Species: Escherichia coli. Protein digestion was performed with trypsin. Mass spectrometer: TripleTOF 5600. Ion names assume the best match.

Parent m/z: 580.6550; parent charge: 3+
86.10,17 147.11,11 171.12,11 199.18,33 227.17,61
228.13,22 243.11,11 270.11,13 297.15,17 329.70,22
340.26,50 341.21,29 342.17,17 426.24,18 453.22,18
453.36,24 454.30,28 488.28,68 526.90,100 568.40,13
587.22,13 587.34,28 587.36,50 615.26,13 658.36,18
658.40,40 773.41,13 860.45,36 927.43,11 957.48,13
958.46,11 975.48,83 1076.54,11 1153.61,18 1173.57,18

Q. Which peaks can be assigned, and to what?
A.
147.11 y1 +K
488.28 y5
658.40 y7 +AV
329.70 y7(2+)
773.41 y8 +D
860.45 y9 +S
975.48 y10 +D
1076.54 y11 +T
1173.57 y12 +P
227.17 b2 +IL
340.26 b3 +L
1153.61 b11
957.48 y10-H2O
958.46 y10-NH3
199.18 a2
243.11 int. GNA
426.24 int. INPT
454.30 int. LLIN
86.10 imm L/I

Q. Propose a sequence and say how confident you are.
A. ILLINPTDSDAVGNAVK (prob. 0.99)

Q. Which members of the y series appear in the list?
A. y1, y5, y7, y8, y9, y10, y11 and y12.

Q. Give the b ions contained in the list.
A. b2, b3 and b11.

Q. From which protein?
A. Ribose import binding protein RbsB (rbsB, P02925), residues 85 to 101.